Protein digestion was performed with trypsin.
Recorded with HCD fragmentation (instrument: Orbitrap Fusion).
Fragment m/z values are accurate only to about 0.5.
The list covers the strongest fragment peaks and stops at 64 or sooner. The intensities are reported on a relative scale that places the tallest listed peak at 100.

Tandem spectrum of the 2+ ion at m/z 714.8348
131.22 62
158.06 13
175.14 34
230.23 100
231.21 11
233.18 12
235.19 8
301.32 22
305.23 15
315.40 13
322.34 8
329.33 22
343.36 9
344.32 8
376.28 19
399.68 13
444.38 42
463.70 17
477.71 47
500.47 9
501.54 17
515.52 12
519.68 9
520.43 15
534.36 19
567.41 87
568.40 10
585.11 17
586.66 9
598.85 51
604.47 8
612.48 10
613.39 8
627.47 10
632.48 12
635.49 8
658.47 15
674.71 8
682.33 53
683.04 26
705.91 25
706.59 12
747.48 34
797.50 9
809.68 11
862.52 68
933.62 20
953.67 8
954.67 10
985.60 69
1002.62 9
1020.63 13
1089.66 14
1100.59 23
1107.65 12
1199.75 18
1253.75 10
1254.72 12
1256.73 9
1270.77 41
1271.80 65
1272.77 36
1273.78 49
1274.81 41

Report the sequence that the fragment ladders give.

The neutral mass is 1427.655 Da for the 2+ precursor at m/z 714.8348.

Stepping through the y ions from the C-terminus, beginning from water plus a proton (19.018):
y1 175.14: +156.12 = R
y2 322.34: +147.20 = F
y ion 567.41: +245.07 = a mass that would fit M + N
y ion 682.33: +114.92 = D
y ion 797.50: +115.17 = D
y ion 985.60: +188.10 = a mass that would fit G + M, or S + T
y ion 1100.59: +114.99 = D
From the last y ion to the whole peptide (MH+): 328.07 = V with the terminal +229.16

b series | from N-terminus | start H+ (1.007):
b1 329.33: +328.32 = V with the terminal +229.16
b2 444.38: +115.05 = D
b3 501.54: +57.16 = G
b4 632.48: +130.94 = M
b5 747.48: +115.00 = D
b6 862.52: +115.04 = D
b7 933.62: +71.10 = A
b8 1020.63: +87.01 = S
b9 1107.65: +87.02 = S
b10 1254.72: +147.07 = F
Step from the last b ion to MH+ less water: 155.93 = R

Peptide: [TMT6plex]-VDGMDDASSFR | calculated mass: 1427.655 Da.

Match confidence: secure
What each peak is:
175.14 → y1
322.34 → y2
567.41 → y5
682.33 → y6
797.50 → y7
985.60 → y9
1100.59 → y10
329.33 → b1
444.38 → b2
501.54 → b3
632.48 → b4
747.48 → b5
862.52 → b6
933.62 → b7
1020.63 → b8
1107.65 → b9
1254.72 → b10
305.23 → y2-NH3
1002.62 → b8-H2O
1089.66 → b9-H2O
301.32 → a1
604.47 → a4
705.91 → p-H2O(2+)
568.40 → y5 iso1